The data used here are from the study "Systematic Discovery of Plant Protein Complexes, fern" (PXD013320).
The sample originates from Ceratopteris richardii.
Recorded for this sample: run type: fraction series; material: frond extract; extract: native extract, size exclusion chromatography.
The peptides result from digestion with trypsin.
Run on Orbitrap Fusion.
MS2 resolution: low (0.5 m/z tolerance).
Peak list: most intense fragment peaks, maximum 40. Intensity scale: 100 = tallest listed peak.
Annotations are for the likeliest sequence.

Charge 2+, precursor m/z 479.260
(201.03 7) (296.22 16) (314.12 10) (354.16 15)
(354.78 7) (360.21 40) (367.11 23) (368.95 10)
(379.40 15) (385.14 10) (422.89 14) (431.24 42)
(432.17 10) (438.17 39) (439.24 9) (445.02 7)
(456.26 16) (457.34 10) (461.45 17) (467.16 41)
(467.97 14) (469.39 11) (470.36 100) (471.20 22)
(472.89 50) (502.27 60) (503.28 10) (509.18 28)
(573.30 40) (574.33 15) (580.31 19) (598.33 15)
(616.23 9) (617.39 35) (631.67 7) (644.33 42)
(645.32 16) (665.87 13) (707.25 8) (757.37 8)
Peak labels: y(3)+ at 360.21, y(4)+ at 431.24, y(5)+ at 502.27, y(6)+ at 573.30, y(7)+ at 644.33, y(8)+ at 757.37, y(8)++ at 379.40, b(2)+ at 201.03, b(3)+ at 314.12, b(4)+ at 385.14, b(5)+ at 456.26, b(7)+ at 598.33, b(3)-H2O+ at 296.22, b(4)-H2O+ at 367.11, b(6)-H2O+ at 509.18, b(7)-H2O+ at 580.31, precursor-H2O++ at 470.36, y(4)+ 13C at 432.17, y(5)+ 13C at 503.28, y(6)+ 13C at 574.33, y(7)+ 13C at 645.32
Hits:
1) EAIAAAAGQR, probability 99%
Monoisotopic mass: 956.5039 Da | Bonds covered: 6 of 9 | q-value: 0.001 | Protein: 2-hydroxyacyl-CoA lyase (KP509_25G075700, A0A8T2RUJ0) | Stretches of unproven order: E1-A2, G8-R10